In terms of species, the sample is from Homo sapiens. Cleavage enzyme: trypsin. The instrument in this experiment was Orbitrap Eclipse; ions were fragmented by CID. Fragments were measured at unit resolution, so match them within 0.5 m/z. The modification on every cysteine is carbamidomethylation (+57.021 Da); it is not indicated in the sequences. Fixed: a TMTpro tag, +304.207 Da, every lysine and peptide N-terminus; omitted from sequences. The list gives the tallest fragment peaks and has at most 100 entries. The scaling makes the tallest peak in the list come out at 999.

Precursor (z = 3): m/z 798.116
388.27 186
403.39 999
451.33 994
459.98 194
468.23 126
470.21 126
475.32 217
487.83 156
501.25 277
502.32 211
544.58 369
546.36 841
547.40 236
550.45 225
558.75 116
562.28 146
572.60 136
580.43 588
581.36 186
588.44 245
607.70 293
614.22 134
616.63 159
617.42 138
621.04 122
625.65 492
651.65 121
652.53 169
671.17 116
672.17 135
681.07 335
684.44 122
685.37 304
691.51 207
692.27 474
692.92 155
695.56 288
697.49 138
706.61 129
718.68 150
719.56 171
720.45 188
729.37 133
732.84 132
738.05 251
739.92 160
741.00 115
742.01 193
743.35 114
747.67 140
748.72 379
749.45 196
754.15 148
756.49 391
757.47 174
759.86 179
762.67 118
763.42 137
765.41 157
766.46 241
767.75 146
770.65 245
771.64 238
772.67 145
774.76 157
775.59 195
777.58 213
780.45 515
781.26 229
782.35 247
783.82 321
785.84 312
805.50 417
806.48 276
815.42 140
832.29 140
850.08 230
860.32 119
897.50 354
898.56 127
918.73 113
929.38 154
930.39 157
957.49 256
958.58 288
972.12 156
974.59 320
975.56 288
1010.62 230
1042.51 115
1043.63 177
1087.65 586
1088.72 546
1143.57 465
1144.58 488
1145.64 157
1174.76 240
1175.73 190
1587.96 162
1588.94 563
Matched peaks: {"y4²⁺": 403.39, "y1": 451.33, "b3": 546.36, "y2": 580.43, "b7": 1087.65, "y7-NH3": 1144.58, "y4": 805.50, "b5": 756.49, "b10²⁺": 681.07, "b6": 974.59, "y4 M+1": 806.48, "b11²⁺": 738.05, "b8": 1174.76, "b3 M+1": 547.40, "b2": 475.32, "y5²⁺": 459.98, "b8 M+1": 1175.73, "y2 M+1": 581.36, "b5 M+1": 757.47, "b12": 1587.96, "b9²⁺": 616.63, "y7-NH3 M+1": 1145.64}
Candidate: GIAPIW[Dioxidation]ISGENIPQEK (prob. 90%)
Molecular formula: C96[13C]14H176N22[15N]4O32
Monoisotopic mass: 2391.3295 Da
Share of listed intensity explained: 34%
Backbone bonds with an ion: 12 of 15
Source protein: Programmed cell death protein 2 (PDCD2, Q16342)
Protein positions: 261-276